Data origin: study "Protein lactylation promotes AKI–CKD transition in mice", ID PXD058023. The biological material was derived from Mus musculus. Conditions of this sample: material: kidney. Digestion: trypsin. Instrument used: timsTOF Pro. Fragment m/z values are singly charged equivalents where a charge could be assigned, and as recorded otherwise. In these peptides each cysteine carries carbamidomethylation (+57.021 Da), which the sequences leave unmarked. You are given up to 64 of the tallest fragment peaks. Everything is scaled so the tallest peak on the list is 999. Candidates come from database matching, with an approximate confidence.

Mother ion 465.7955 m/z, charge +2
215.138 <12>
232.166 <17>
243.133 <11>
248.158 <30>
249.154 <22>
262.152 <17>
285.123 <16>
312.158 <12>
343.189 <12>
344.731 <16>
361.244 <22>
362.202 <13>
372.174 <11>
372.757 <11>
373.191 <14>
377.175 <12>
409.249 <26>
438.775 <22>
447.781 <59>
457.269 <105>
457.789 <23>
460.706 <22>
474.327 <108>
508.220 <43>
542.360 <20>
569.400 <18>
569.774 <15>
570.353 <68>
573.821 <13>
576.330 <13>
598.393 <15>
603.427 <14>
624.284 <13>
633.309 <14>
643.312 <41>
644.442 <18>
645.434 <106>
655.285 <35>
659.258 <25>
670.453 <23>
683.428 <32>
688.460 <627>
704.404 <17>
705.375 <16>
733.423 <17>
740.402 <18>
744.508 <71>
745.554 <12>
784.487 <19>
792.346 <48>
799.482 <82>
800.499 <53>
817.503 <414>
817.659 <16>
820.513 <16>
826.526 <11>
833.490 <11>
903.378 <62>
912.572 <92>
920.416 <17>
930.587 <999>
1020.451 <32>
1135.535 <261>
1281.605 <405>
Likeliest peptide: LEK[hydroxyisobutyryl]LLTK, probability 75%; LEK[hydroxyisobutyryl]ILTK, probability 15%
Ions assigned (best match): 215.138 = a2, 243.133 = b2, 248.158 = y2, 344.731 = y5++, 361.244 = y3, 409.249 = y6++, 457.269 = b3, 474.327 = y4, 570.353 = b4, 670.453 = y5-H2O, 683.428 = b5, 688.460 = y5, 784.487 = b6, 799.482 = y6-H2O, 817.503 = y6, 930.587 = parent